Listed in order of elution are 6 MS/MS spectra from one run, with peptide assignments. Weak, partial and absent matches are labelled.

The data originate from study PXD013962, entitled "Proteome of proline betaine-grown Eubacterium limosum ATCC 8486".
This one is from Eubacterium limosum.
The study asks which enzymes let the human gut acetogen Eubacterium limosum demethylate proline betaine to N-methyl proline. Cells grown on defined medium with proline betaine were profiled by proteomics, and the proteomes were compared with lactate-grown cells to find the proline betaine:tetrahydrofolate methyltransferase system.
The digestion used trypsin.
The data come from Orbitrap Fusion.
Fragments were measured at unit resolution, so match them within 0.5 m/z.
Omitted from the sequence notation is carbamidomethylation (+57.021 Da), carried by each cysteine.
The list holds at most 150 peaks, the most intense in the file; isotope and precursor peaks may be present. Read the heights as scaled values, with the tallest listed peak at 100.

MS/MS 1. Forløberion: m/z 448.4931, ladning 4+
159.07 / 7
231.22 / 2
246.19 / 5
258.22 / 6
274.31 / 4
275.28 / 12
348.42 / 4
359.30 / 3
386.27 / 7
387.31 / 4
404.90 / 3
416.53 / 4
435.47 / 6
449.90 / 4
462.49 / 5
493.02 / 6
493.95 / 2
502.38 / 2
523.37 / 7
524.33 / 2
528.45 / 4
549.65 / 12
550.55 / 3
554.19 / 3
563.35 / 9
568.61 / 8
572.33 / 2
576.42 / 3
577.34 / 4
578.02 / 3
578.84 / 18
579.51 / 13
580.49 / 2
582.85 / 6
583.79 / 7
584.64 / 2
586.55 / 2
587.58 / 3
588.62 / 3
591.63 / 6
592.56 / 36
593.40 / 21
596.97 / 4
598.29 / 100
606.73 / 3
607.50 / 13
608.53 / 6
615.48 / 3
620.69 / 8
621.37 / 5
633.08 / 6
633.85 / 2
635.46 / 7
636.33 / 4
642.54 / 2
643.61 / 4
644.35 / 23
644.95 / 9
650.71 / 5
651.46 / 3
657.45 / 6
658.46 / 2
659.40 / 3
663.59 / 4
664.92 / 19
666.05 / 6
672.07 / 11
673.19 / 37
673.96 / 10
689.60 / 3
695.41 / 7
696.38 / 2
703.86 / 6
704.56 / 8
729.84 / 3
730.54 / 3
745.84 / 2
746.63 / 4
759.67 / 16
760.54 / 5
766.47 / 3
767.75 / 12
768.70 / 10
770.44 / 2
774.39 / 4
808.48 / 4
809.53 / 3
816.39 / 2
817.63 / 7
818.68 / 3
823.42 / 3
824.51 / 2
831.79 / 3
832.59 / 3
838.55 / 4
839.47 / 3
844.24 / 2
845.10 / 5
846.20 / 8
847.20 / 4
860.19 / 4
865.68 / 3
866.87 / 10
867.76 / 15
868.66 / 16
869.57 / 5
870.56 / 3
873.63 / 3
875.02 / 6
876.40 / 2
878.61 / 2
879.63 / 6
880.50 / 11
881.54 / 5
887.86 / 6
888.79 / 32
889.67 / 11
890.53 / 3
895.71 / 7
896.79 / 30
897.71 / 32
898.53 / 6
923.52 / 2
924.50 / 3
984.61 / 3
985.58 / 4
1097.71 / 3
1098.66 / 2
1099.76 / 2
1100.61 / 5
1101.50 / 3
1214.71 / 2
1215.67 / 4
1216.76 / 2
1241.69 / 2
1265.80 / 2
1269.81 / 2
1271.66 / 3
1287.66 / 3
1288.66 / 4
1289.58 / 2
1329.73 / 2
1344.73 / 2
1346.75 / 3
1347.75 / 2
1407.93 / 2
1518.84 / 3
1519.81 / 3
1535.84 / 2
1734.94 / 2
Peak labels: no assignments
ID: no peptide assigned

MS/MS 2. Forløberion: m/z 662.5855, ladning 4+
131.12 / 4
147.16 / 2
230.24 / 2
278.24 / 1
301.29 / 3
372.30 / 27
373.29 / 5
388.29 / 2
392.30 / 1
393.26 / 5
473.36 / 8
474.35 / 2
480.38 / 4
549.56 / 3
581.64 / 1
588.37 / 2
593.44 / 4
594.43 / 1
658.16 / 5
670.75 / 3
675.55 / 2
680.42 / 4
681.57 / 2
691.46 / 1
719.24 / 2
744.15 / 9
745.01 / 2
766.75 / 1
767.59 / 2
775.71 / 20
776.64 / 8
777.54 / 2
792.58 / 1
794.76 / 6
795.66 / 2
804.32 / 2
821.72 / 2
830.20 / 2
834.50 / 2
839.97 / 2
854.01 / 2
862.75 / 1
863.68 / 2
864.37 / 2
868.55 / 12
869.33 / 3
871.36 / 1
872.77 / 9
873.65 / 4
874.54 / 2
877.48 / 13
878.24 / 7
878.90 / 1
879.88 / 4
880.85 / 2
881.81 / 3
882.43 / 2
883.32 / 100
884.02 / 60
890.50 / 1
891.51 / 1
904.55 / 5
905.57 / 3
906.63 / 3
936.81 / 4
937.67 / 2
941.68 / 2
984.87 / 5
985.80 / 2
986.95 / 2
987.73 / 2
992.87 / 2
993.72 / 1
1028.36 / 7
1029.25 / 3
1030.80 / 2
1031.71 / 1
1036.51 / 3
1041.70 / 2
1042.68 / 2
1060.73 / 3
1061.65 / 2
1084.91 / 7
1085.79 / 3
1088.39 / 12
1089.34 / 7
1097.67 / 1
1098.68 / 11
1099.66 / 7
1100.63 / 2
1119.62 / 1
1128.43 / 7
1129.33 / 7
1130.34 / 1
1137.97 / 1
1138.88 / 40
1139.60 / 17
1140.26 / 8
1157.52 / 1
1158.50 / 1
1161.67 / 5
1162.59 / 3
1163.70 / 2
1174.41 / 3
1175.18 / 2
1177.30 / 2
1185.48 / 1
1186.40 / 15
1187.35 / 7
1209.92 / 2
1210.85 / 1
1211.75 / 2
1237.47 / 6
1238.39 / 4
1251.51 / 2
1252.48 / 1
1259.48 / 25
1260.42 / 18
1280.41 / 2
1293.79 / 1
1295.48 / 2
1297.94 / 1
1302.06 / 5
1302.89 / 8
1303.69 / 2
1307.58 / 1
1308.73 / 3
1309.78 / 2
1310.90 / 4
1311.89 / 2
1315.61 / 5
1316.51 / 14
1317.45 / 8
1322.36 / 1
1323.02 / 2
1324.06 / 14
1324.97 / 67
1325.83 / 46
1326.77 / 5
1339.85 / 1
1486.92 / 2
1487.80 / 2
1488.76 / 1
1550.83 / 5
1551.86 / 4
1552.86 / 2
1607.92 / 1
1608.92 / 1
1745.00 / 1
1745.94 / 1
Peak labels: no assignments
ID: no peptide assigned

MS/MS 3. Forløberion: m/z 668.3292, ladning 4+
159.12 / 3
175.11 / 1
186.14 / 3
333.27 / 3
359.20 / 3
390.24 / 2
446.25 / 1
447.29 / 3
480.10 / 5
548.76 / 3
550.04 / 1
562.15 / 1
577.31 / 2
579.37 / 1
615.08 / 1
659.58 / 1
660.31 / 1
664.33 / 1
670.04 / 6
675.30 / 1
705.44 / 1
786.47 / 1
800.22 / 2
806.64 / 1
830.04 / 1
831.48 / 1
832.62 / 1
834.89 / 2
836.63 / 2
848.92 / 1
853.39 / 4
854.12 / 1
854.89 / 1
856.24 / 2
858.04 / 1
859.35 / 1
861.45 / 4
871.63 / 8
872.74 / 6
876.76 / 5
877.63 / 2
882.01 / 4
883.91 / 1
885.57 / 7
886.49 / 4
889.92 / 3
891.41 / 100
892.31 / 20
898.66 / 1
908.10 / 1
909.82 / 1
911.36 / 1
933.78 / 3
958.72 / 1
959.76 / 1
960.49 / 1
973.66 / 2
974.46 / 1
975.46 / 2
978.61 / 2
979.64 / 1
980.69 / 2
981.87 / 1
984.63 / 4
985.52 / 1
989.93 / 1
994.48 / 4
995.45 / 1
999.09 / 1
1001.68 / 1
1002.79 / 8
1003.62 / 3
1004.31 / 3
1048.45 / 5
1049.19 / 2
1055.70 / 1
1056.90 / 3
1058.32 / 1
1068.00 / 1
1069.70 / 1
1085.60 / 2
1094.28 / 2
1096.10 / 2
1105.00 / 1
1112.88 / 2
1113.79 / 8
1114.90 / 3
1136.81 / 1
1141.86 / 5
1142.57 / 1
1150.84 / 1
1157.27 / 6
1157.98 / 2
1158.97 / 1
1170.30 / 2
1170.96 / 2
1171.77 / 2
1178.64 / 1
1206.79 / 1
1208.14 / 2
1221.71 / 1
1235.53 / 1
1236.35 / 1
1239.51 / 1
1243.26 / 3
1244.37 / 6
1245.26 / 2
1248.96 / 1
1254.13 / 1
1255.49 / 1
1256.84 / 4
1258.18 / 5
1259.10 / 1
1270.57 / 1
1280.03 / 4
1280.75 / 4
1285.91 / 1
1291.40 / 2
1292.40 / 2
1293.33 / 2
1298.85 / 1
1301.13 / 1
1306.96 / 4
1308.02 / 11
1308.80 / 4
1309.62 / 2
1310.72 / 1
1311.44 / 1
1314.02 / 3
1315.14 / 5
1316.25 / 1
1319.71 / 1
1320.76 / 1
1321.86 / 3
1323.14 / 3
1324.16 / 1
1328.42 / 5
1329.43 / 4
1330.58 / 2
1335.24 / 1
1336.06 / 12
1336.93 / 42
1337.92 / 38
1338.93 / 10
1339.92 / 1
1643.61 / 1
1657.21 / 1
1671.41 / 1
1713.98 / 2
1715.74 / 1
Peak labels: no assignments
ID: none found

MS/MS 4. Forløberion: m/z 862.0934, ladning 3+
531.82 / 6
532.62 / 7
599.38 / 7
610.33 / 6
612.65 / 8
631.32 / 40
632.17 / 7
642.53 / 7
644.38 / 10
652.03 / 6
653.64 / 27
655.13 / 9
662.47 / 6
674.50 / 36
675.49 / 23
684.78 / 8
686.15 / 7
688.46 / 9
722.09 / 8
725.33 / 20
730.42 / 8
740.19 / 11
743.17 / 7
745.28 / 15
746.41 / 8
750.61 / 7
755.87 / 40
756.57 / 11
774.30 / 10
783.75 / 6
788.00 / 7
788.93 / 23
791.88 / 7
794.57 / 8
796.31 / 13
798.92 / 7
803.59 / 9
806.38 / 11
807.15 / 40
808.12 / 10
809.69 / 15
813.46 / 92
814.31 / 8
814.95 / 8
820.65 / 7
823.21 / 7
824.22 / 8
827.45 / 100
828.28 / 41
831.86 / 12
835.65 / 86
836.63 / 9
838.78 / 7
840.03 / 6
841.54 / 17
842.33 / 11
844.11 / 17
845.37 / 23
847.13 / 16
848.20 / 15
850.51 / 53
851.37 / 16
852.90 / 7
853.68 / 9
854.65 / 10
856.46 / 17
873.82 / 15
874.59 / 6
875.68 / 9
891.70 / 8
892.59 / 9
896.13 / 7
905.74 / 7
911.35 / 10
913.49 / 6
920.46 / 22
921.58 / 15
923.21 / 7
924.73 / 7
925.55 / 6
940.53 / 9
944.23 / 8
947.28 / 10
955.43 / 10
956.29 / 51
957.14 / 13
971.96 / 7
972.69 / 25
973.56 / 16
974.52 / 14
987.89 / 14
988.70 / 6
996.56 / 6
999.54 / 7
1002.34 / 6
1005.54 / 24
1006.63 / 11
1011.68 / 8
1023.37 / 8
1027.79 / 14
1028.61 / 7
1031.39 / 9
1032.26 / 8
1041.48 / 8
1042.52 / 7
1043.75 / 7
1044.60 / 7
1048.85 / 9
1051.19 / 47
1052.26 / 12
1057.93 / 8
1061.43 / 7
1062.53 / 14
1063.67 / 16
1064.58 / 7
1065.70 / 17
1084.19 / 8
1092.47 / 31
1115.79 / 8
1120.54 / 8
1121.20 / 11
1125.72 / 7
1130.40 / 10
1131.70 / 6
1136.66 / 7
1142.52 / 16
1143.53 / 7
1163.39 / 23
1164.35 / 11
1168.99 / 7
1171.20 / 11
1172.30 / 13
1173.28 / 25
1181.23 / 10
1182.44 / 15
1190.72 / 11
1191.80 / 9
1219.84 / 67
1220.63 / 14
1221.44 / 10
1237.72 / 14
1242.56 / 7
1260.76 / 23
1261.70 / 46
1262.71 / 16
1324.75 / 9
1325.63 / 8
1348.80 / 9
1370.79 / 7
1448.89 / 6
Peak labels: no assignments
ID: unidentified

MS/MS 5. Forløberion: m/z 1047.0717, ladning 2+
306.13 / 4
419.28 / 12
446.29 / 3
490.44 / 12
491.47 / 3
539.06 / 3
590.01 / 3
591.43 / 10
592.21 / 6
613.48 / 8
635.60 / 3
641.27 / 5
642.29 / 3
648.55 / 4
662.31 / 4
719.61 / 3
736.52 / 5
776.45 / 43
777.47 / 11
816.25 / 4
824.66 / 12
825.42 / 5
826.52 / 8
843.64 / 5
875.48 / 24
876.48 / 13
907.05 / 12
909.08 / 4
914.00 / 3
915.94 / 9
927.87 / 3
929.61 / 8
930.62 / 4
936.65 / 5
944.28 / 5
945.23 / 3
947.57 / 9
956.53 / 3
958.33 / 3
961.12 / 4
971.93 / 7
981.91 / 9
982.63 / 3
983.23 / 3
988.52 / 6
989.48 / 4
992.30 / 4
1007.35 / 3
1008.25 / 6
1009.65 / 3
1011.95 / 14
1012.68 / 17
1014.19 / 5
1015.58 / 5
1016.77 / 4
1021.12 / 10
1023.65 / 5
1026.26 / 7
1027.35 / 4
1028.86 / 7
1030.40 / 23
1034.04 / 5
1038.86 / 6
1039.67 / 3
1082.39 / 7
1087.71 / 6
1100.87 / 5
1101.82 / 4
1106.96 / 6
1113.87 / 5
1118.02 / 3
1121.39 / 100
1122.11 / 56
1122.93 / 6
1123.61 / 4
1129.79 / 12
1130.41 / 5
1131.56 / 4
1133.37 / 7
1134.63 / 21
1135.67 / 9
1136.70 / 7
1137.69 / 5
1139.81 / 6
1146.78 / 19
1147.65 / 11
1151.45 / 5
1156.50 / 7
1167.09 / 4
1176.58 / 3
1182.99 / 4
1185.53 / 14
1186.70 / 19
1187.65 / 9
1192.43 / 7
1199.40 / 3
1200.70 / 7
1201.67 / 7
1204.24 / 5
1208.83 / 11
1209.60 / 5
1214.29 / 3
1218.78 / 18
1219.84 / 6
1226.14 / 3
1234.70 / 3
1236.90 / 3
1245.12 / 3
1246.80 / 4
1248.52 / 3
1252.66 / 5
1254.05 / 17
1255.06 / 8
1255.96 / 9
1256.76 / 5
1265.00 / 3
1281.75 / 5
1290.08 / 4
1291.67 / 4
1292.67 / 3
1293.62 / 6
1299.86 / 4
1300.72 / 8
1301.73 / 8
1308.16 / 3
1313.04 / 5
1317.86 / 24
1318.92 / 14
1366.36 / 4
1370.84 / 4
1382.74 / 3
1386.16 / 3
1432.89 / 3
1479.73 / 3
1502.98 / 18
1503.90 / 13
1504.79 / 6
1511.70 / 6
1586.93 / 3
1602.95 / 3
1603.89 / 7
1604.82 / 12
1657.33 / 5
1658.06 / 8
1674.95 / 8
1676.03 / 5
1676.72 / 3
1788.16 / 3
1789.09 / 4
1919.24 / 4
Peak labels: no assignments
ID: not identified

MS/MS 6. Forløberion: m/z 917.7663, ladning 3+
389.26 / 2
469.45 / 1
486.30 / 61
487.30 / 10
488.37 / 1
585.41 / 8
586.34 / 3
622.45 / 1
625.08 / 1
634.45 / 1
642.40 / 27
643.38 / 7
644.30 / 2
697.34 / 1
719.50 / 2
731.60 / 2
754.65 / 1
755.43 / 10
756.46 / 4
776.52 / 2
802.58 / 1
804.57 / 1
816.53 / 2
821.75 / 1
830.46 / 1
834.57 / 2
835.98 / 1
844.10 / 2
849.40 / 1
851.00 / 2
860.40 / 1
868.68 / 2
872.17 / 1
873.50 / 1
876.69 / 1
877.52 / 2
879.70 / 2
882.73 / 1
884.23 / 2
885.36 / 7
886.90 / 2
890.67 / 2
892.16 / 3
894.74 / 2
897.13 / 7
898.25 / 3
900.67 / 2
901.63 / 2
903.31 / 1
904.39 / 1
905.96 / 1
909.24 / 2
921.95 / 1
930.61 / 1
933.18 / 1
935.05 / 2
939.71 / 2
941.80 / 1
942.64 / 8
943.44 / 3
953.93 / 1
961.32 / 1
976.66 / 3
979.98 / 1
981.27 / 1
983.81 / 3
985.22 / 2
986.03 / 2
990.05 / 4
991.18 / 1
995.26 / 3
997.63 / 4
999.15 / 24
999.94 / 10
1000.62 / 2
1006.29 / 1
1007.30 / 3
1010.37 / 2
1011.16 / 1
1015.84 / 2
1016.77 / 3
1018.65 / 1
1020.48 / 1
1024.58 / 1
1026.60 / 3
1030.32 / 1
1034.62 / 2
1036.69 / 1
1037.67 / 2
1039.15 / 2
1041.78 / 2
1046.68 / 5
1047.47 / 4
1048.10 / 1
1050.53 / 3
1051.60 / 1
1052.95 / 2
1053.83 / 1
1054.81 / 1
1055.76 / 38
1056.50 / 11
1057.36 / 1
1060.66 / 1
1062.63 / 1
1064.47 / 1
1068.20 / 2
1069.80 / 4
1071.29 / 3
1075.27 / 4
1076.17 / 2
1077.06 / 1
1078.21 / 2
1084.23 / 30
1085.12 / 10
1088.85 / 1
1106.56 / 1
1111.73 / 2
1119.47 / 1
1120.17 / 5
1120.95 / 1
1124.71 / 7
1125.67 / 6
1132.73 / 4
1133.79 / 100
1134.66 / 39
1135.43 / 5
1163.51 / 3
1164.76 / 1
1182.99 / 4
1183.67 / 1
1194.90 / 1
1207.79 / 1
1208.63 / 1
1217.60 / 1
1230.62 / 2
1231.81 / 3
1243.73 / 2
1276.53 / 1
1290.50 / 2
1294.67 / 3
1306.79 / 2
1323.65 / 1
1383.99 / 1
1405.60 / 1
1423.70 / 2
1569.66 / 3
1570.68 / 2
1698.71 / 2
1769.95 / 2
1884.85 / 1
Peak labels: no assignments
ID: unassigned